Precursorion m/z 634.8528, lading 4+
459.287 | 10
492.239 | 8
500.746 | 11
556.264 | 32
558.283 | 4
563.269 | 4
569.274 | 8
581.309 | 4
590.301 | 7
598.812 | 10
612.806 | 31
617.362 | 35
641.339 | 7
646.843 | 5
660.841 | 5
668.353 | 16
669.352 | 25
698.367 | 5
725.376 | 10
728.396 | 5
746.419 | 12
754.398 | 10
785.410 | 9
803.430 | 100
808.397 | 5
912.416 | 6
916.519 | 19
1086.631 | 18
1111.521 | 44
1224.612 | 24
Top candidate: LGHNFVGT(+27.99)EQILLGLIGEGTGIAAK, 0.85
PTMs: formylation on T8
Precursor error: +4.9 ppm
Matched intensity: 86%
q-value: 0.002
Fragment matches: 459.287 = y5, 492.239 = b9²⁺, 556.264 = b10²⁺, 569.274 = b5, 612.806 = b11²⁺, 617.362 = y7, 660.841 = b12-NH3²⁺, 668.353 = b6, 669.352 = b12²⁺, 725.376 = b7, 728.396 = y8-H2O, 746.419 = y8, 754.398 = b14²⁺, 785.410 = y9-H2O, 803.430 = y9, 916.519 = y10, 1086.631 = y12, 1111.521 = b10, 1224.612 = b11

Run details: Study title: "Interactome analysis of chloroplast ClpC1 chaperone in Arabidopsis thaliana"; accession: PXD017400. The sample was obtained from Arabidopsis thaliana. Recorded for this sample: material: rosette leaf, StrepTactin affinity eluate. Digestion of the proteins employed trypsin. Spectra were acquired on Q Exactive.